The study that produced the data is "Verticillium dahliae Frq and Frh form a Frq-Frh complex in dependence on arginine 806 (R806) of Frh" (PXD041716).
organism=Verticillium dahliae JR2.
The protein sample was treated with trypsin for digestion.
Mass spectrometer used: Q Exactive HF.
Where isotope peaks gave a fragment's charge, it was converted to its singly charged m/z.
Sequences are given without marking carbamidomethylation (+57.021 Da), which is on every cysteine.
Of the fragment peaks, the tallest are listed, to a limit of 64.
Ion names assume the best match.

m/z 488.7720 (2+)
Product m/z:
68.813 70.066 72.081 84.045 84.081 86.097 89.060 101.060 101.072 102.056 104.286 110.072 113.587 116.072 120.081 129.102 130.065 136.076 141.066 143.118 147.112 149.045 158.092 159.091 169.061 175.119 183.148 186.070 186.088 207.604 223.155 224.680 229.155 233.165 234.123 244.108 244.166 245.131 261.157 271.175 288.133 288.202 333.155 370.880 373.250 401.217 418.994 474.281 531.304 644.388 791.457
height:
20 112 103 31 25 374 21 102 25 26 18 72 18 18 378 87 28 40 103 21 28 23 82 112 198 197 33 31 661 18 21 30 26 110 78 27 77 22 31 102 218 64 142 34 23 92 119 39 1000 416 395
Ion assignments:
531.304 y4
186.088 b2
644.388 y5
791.457 y6
120.081 immonium F
86.097 immonium L/I
169.061 b2-NH3
175.119 y1
333.155 b3
159.091 immonium W
233.165 internal-FL-CO
271.175 y2-NH3
158.092 a2
288.202 y2
474.281 y3
261.157 internal-FL
244.108 internal-GW
Peptide call: ANFLGWLR
Conf.: 0.99
Molecular formula: C47H69N13O10; Error: +0.4 ppm; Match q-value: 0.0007; Observed mass: 975.529 Da; Residues whose order the peaks leave open: A1-N2